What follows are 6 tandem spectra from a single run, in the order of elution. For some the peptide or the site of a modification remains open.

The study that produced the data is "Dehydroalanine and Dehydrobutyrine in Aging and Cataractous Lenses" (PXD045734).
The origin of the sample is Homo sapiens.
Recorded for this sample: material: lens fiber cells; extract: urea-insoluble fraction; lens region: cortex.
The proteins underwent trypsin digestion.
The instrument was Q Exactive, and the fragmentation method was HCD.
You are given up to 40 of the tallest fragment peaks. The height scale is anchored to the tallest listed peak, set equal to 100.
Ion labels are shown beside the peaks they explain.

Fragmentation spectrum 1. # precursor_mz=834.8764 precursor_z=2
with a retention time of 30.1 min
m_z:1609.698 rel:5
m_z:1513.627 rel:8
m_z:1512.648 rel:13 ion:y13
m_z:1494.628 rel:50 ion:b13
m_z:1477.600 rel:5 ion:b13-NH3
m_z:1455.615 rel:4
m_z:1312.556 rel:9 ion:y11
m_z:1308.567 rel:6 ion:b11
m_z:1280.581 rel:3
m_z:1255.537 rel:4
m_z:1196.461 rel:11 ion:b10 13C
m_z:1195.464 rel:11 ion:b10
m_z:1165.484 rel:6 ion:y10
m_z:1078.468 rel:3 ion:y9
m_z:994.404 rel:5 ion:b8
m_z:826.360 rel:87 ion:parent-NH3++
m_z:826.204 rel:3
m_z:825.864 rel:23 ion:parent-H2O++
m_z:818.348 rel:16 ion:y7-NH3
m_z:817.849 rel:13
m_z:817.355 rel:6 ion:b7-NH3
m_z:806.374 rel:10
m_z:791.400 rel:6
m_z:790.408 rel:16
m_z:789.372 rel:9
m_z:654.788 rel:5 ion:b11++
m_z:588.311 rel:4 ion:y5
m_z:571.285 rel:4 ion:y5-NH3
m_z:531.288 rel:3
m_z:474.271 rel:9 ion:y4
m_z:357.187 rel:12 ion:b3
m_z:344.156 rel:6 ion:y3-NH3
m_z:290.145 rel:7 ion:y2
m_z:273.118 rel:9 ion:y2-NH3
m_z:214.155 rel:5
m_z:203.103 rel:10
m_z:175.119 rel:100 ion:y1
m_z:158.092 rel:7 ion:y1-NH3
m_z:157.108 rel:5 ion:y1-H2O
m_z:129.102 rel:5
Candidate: RAEFSGE[+57.0215]C[+57.0215]SNLADR (leaning)
Precursor neutral mass: 1667.738 Da

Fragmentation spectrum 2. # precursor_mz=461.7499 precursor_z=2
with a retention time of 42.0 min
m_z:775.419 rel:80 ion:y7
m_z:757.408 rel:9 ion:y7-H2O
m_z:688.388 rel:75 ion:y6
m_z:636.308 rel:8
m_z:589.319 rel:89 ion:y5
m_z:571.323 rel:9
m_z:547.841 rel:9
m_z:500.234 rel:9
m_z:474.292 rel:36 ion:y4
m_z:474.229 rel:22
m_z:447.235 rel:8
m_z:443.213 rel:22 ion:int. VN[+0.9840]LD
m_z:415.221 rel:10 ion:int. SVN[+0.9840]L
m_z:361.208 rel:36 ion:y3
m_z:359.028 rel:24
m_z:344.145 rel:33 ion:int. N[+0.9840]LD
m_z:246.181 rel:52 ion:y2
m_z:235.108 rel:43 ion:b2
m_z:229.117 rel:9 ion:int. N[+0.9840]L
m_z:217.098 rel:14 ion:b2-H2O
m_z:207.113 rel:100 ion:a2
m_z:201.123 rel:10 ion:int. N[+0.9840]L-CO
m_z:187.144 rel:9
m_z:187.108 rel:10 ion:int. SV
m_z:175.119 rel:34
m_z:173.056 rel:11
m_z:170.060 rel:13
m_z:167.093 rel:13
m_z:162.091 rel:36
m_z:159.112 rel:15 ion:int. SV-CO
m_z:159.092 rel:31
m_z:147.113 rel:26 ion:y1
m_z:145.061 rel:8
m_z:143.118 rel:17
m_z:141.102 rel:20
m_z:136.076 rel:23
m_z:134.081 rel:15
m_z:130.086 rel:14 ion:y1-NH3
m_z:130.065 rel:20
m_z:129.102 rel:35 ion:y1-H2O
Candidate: FSVN[+0.9840]LDVK (confident)
From protein: Alpha-crystallin B chain (CRYAB, P02511)
Precursor neutral mass: 921.485 Da

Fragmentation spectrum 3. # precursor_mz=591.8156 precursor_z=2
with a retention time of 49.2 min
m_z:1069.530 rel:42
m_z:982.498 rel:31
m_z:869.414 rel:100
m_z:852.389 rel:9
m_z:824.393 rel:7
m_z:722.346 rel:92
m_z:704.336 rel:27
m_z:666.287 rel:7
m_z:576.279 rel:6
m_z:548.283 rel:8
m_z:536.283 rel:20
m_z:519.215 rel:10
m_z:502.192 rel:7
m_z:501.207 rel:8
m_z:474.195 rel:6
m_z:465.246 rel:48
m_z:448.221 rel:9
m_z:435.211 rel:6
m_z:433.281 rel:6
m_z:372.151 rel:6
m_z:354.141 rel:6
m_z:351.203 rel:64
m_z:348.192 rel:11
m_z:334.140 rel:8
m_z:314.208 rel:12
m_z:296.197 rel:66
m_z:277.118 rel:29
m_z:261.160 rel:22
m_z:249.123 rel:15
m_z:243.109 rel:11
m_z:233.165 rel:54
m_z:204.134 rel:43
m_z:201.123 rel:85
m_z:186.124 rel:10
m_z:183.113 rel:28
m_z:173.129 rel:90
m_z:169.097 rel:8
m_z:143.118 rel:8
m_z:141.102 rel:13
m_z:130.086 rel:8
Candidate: unknown
Precursor neutral mass: 1181.617 Da

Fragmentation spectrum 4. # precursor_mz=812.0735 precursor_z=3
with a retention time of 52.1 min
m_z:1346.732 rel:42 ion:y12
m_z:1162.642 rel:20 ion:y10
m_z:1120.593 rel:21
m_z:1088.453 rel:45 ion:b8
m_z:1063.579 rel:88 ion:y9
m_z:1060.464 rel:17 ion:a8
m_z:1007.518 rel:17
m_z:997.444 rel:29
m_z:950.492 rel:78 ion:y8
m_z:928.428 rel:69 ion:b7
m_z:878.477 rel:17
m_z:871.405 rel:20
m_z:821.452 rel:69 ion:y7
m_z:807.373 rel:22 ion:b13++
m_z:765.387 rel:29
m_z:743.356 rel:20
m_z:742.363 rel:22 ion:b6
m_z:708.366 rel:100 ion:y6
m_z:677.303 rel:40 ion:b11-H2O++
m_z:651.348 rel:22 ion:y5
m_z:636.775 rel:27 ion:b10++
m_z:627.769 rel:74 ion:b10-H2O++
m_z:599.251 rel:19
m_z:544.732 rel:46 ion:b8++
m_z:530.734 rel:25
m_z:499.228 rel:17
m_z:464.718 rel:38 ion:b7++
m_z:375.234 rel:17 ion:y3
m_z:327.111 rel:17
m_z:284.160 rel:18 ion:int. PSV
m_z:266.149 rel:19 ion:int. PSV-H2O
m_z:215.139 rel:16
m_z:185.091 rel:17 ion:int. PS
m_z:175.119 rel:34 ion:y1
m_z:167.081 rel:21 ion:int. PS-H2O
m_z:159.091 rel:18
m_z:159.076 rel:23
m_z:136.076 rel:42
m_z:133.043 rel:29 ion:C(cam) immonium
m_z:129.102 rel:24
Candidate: RHEFTAE[+57.0215]C[+57.0215]PSVLELGFETVR (tentative); else RH[+57.0215]EFTAEC[+57.0215]PSVLELGFETVR (doubtful); else [+57.0215]-RHEFTAEC[+57.0215]PSVLELGFETVR (doubtful)
Too few site-determining ions to place the modification firmly.
Precursor neutral mass: 2433.199 Da

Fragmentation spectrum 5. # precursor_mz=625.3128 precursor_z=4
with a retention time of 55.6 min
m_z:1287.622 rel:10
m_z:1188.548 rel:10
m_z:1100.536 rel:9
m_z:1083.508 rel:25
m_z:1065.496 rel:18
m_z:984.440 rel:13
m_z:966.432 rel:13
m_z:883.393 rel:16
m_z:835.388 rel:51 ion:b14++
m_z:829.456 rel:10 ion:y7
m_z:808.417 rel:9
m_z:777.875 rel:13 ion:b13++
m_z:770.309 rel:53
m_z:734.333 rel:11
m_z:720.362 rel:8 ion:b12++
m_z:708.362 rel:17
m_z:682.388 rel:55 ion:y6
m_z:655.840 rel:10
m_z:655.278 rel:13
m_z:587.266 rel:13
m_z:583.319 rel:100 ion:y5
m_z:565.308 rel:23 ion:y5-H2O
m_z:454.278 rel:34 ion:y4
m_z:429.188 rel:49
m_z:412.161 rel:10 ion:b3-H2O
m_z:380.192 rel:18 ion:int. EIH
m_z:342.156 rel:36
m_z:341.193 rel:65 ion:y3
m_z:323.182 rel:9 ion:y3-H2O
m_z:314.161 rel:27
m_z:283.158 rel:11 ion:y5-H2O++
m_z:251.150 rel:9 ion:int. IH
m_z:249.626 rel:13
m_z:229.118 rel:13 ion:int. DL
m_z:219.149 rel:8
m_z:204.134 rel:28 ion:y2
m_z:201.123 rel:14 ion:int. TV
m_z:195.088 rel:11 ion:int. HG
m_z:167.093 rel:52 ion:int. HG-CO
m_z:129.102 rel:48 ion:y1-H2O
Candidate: [+58.0055]-HFSPEDLTVKVQDDFVEIHGK (doubtful); else HFSPEDLTVK[+58.0055]VQDDFVEIHGK (doubtful)
Too few site-determining ions to place the modification firmly.
Precursor neutral mass: 2497.222 Da

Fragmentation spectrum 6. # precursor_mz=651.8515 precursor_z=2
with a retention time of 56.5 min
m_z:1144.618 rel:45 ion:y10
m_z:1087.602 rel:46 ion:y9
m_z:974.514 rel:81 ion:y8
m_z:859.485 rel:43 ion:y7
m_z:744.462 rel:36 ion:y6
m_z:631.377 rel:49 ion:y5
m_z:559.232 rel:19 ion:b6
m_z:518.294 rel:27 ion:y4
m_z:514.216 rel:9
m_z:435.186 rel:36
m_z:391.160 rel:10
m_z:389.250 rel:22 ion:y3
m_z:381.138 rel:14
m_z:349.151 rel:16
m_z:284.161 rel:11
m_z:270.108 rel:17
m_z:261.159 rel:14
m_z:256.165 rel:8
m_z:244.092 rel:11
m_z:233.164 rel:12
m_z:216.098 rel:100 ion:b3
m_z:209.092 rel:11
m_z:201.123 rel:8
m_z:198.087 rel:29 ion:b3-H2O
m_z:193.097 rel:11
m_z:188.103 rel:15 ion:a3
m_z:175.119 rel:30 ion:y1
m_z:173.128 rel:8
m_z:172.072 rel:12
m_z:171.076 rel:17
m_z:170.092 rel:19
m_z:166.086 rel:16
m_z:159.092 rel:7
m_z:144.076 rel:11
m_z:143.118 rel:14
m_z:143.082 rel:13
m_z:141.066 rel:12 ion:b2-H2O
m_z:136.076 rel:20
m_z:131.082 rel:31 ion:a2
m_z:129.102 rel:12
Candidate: GTGLDDILETIR (confident)
From protein: Phakinin (BFSP2, Q13515)
Precursor neutral mass: 1301.688 Da